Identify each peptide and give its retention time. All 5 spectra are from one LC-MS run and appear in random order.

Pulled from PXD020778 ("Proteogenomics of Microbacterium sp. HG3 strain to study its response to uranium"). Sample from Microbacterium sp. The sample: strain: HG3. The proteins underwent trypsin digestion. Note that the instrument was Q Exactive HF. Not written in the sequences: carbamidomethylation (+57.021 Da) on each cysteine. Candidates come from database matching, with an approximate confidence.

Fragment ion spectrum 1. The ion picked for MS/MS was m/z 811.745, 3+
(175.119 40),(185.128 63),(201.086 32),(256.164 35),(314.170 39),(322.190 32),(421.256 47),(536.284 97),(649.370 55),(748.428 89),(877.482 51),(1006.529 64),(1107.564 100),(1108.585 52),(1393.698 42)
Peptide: ALAELDAGEAVSAQTEEVLDVFR, probability 99%
Fragment annotation: y_1 (175.119); b_2 (185.128); internal-AE (201.086); b_3 (256.164); internal-LAE (314.170); y_2 (322.190); y_3 (421.256); y_4 (536.284); y_5 (649.370); y_6 (748.428); y_7 (877.482); y_8 (1006.529); y_9 (1107.564); y_12 (1393.698)
RT (min): 118.3

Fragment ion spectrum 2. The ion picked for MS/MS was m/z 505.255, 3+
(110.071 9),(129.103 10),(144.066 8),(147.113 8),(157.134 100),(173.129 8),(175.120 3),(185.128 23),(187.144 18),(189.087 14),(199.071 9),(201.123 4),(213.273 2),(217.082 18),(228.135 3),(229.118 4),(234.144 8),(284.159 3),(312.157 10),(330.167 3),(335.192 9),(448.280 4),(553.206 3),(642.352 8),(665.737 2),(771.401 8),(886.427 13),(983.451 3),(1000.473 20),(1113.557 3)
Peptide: ALDTLNDEGHLTSK, probability 99%
Fragment annotation: immonium H (110.071); y_1-H2O (129.103); y_1 (147.113); a_2 (157.134); b_2 (185.128); internal-TS (189.087); internal-DT-H2O (199.071); internal-LD-CO (201.123); internal-DT (217.082); internal-LN (228.135); internal-LD (229.118); y_2 (234.144); internal-LDT-H2O (312.157); internal-LDT (330.167); y_3 (335.192); y_4 (448.280); y_6 (642.352); y_7 (771.401); y_8 (886.427); y_9-NH3 (983.451); y_9 (1000.473); y_10 (1113.557)
RT (min): 27.8

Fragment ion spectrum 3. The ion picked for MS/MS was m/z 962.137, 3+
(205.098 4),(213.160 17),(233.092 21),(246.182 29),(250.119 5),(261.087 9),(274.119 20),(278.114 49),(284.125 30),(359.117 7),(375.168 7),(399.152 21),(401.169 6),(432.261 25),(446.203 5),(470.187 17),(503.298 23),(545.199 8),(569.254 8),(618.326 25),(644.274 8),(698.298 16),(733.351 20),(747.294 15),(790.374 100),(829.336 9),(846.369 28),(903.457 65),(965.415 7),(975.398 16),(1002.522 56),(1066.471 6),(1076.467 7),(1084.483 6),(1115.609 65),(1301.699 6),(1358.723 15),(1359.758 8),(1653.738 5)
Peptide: YNPADDAVETTTTFGSVIVIGDDAWVK, probability 99%
Fragment annotation: internal-FG (205.098); internal-VI (213.160); y_2 (246.182); a_2 (250.119); b_2-NH3 (261.087); b_2 (278.114); internal-PAD (284.125); internal-GDDA (359.117); b_3 (375.168); internal-PADD (399.152); internal-DDAV (401.169); y_3 (432.261); b_4 (446.203); internal-PADDA (470.187); y_4 (503.298); internal-PADDAV (569.254); y_5 (618.326); y_6 (733.351); b_7 (747.294); y_7 (790.374); b_8-NH3 (829.336); b_8 (846.369); y_8 (903.457); b_9 (975.398); y_9 (1002.522); y_10 (1115.609); y_12 (1301.699); y_13 (1358.723)
RT (min): 115.9

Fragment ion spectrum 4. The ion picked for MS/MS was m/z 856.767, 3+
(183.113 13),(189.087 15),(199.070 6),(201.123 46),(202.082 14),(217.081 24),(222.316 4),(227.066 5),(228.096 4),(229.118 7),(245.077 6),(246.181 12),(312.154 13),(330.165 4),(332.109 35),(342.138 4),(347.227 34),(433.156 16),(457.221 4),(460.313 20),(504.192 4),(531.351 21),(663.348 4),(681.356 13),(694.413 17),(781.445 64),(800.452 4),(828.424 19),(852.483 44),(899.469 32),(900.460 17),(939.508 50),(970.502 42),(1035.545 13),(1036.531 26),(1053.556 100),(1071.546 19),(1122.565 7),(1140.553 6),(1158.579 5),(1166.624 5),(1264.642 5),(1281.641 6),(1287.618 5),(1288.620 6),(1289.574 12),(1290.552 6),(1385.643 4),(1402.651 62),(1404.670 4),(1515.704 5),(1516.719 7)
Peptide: ISELTHFAATSEDINSASYALTVK, probability 99%
Fragment annotation: b_2-H2O (183.113); internal-TS (189.087); internal-SE-H2O (199.070); b_2 (201.123); internal-NS (202.082); internal-SE (217.081); internal-ED-H2O (227.066); internal-DI (229.118); internal-ED (245.077); y_2 (246.181); b_3-H2O (312.154); b_3 (330.165); internal-SED (332.109); y_3 (347.227); internal-TSED (433.156); internal-THFA (457.221); y_4 (460.313); y_5 (531.351); b_6-H2O (663.348); b_6 (681.356); y_6 (694.413); y_7 (781.445); b_7 (828.424); y_8 (852.483); b_8 (899.469); y_9 (939.508); b_9 (970.502); y_10-H2O (1035.545); y_10-NH3 (1036.531); y_10 (1053.556); b_10 (1071.546); b_11 (1158.579); y_12-NH3 (1264.642); b_12 (1287.618); b_12 M+1 (1288.620); b_13 (1402.651)
RT (min): 75.5

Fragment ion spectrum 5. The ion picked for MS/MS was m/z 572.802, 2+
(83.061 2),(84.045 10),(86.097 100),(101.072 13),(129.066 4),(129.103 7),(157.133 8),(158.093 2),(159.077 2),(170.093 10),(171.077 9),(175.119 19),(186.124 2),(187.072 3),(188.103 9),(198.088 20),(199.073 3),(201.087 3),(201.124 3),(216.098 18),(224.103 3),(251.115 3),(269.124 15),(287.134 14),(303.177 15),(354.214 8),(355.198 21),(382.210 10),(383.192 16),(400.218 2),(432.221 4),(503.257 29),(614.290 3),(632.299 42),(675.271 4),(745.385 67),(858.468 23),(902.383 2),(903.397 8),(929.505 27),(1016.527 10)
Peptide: QSAILEAEGAR, probability 99%
Fragment annotation: immonium E-H2O (84.045); immonium L/I (86.097); a_1 (101.072); internal-GA (129.066); y_1-NH3 (158.093); internal-SA (159.077); y_1 (175.119); internal-EG (187.072); a_2 (188.103); b_2-H2O (198.088); b_2-NH3 (199.073); internal-EA (201.087); b_2 (216.098); b_3-H2O (269.124); b_3 (287.134); y_3 (303.177); b_4-H2O (382.210); b_4-NH3 (383.192); b_4 (400.218); y_4 (432.221); y_5 (503.257); y_6-H2O (614.290); y_6 (632.299); y_7 (745.385); y_8 (858.468); y_9 (929.505); y_10 (1016.527)
RT (min): 29.1